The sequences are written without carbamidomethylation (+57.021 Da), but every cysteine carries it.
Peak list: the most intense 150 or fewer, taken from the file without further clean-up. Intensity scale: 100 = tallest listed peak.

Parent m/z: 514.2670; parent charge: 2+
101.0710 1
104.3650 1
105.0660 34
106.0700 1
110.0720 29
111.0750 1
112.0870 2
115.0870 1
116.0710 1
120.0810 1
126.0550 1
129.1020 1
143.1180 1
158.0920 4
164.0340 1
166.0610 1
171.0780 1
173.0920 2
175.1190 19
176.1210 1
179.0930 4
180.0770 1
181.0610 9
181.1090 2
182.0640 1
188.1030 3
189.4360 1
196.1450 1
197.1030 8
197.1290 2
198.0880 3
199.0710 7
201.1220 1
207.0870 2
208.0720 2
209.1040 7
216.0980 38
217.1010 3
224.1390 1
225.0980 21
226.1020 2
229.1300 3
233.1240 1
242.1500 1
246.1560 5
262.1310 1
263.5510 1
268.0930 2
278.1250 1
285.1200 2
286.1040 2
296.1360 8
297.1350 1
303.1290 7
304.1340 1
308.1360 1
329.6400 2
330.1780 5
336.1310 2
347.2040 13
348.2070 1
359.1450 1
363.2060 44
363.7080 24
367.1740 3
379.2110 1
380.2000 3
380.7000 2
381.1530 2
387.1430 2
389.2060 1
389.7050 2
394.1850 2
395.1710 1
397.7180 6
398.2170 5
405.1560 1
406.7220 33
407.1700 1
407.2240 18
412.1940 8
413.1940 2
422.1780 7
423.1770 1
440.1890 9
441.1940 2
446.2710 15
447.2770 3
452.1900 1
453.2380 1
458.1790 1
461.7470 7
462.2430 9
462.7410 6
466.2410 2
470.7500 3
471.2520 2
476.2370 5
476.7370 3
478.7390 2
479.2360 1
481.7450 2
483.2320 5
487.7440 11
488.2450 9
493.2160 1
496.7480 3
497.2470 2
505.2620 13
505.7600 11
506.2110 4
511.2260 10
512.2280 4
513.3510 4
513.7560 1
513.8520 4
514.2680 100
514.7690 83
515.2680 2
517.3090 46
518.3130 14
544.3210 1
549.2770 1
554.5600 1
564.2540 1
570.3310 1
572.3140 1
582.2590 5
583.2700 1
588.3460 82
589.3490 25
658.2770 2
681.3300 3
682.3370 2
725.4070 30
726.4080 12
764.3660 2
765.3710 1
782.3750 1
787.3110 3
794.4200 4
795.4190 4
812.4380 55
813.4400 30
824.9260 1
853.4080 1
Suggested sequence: SQSHAAVTAR - secure, 99%
Mods: none | Chemical formula: C41H70N16O15 | Theoretical neutral mass: 1026.5207 Da | Backbone bonds with an ion: 9 of 9 | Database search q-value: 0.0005 | Protein's organism: Burkholderia thailandensis | Measured neutral mass: 1026.519 Da | Residues whose order the peaks leave open: none
Assignments: 175.1190 y1, 246.1560 y2, 347.2040 y3, 446.2710 y4, 517.3090 y5, 588.3460 y6, 725.4070 y7, 363.2060 y7++, 812.4380 y8, 406.7220 y8++, 470.7500 y9++, 216.0980 b2, 303.1290 b3, 440.1890 b4, 511.2260 b5, 582.2590 b6, 681.3300 b7, 782.3750 b8, 853.4080 b9, 158.0920 y1-NH3, 229.1300 y2-NH3, 330.1780 y3-NH3, 570.3310 y6-H2O, 794.4200 y8-H2O, 397.7180 y8-H2O++, 461.7470 y9-H2O++, 462.2430 y9-NH3++, 198.0880 b2-H2O, 199.0710 b2-NH3, 285.1200 b3-H2O, 286.1040 b3-NH3, 422.1780 b4-H2O, 493.2160 b5-H2O, 564.2540 b6-H2O, 764.3660 b8-H2O, 188.1030 a2, 412.1940 a4, 483.2320 a5, 505.2620 p-H2O++, 514.2680 p++, 173.0920 internal-TA, 181.1090 internal-HA-CO, 197.1030 internal-SH-CO, 201.1220 internal-VT, 207.0870 internal-SH-H2O, 209.1040 internal-HA, 225.0980 internal-SH, 242.1500 internal-AAV, 278.1250 internal-SHA-H2O, 296.1360 internal-SHA, 367.1740 internal-SHAA, 379.2110 internal-HAAV, 101.0710 imm(Q), 110.0720 imm(H), 112.0870 imm(R-NH3), 111.0750 imm(H) iso1, 176.1210 y1 iso1, 217.1010 b2 iso1, 226.1020 internal-SH iso1, 304.1340 b3 iso1, 348.2070 y3 iso1, 363.7080 y7++ iso1, 398.2170 y8-H2O++ iso1, 407.2240 y8++ iso1, 413.1940 a4 iso1, 423.1770 b4-H2O iso1, 441.1940 b4 iso1, 447.2770 y4 iso1, 462.7410 y9-NH3++ iso1, 471.2520 y9++ iso1, 505.7600 p-H2O++ iso1, 512.2280 b5 iso1, 514.7690 p++ iso1, 515.2680 p++ iso2, 518.3130 y5 iso1, 589.3490 y6 iso1, 682.3370 b7 iso1, 726.4080 y7 iso1, 765.3710 b8-H2O iso1, 795.4190 y8-H2O iso1, 813.4400 y8 iso1

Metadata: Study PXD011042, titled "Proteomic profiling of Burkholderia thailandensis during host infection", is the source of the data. Organisms in this study: Homo sapiens and Burkholderia thailandensis. The study applies BONCAT labelling (azidonorleucine incorporated through an engineered methionyl-tRNA synthetase, then biotin click chemistry and streptavidin enrichment) to Burkholderia thailandensis. It profiles the bacterial proteome during infection of A549 human lung epithelial cells and compares it with bacterial monoculture in LB. Input lysates and enriched eluates were analysed, with three biological replicates per condition for the quantitative comparison. Sample details: extract: total lysate (input); fraction: gel band 9. Proteolysis was carried out with trypsin. Instrument = Q Exactive.